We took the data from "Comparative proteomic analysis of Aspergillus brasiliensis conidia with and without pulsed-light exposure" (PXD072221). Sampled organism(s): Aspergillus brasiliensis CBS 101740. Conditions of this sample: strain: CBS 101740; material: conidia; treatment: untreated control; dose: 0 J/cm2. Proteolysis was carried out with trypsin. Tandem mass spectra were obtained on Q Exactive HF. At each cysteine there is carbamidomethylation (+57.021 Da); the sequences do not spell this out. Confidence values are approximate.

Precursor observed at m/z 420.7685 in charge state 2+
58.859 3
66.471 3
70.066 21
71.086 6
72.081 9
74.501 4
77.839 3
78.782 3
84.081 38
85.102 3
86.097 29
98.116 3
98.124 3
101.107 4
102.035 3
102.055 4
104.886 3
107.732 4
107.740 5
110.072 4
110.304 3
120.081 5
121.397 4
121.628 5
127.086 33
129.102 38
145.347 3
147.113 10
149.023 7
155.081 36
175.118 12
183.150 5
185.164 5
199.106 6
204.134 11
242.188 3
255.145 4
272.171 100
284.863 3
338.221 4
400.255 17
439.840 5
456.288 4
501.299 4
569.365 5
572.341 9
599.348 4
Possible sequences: {"KLVLDPR": "70%", "other": "30%"}
Measured neutral mass: 839.522 Da
Fragment ions: 175.12 y_1; 272.17 y_2; 599.35 y_5; 242.19 b_2; 569.37 b_5; 255.15 y_2-17; 101.11 a_1; 70.07 imm(P); 72.08 imm(V); 84.08 imm(K-17); 86.10 imm(L/I)